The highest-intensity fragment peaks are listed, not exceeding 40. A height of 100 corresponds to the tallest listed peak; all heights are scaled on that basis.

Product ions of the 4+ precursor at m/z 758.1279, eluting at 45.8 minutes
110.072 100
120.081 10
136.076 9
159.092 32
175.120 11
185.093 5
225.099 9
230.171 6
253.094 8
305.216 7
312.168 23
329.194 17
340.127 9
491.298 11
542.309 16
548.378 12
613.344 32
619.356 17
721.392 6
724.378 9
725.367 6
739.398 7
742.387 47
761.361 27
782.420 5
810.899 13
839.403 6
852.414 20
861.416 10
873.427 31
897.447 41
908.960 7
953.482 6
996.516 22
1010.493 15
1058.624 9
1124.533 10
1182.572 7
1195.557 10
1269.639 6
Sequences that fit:
  (+304.21)-WQYDVWSHDVTLANHMEAGGVPGR (99%)
Error: +8.3 ppm | Matched intensity: 89% | Bond coverage: 18 of 23
Fragment matches:
110.072 immonium H
136.076 immonium Y
159.092 immonium W
175.120 y1
225.099 internal SH
253.094 internal HD
305.216 tag ion
312.168 y3-17
329.194 y3
340.127 internal SHD
491.298 b1
542.309 y6
613.344 y7
619.356 b2
724.378 y8-18
725.367 y8-17
742.387 y8
761.361 b9(2+)
782.420 b3
810.899 b10(2+)
852.414 b11-18(2+)
861.416 b11(2+)
873.427 y9
897.447 b4
908.960 b12-18(2+)
953.482 b13(2+)
996.516 b5
1010.493 y10
1124.533 y11
1195.557 y12
1269.639 b7

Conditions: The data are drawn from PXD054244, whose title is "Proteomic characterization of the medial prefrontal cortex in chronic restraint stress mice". The sample was taken from Mus musculus. The sample: material: medial prefrontal cortex. Digestion of the proteins employed trypsin. Recorded on Orbitrap Fusion Lumos.